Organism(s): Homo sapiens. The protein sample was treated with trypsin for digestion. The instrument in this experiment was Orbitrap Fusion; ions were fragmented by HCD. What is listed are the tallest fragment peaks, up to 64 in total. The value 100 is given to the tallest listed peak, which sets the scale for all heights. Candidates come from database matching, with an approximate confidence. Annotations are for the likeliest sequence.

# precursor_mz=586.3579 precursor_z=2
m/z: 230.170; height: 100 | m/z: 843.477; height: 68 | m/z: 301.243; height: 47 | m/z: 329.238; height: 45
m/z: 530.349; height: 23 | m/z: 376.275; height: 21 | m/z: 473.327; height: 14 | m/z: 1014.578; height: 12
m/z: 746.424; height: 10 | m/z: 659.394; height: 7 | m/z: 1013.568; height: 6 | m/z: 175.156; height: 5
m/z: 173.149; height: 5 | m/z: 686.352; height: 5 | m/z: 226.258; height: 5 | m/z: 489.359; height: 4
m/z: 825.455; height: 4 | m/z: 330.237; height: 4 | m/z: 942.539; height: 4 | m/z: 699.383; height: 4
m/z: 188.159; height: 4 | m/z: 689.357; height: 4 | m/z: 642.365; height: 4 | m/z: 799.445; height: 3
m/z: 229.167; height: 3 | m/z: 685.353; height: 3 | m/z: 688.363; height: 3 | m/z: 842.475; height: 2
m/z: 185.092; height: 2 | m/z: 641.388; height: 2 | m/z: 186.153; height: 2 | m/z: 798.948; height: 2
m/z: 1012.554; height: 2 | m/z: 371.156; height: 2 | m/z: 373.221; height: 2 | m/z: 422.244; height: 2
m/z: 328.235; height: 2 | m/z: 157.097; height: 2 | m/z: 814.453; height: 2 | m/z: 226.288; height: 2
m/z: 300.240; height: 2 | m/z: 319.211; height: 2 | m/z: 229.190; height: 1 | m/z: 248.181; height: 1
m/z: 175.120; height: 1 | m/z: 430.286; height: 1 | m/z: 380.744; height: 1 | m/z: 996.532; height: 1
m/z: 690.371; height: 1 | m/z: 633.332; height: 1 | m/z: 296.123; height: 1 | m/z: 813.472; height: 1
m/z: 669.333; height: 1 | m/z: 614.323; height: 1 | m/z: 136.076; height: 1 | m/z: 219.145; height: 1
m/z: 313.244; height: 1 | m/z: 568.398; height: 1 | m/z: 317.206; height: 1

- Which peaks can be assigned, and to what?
  376.275 [y1]; 473.327 [y2]; 530.349 [y3]; 659.394 [y4]; 746.424 [y5]; 843.477 [y6]; 422.244 [y6++]; 329.238 [b1]; 642.365 [b4]; 699.383 [b5]; 641.388 [y4-H2O]; 301.243 [a1]; 157.097 [int PS-CO]; 185.092 [int PS]; 371.156 [int PSEG]; 230.170 [intact tag]

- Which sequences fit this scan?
  - [+229.1629]-VPSEGPK[+229.1629] (0.99)

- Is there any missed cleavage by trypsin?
  No, none.

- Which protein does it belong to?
  BAG family molecular chaperone regulator 3 (BAG3, O95817), residues 54 to 60.

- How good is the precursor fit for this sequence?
  Theoretical m/z 586.3580; mass error -0.1 ppm.

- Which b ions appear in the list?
  b1, b4 and b5.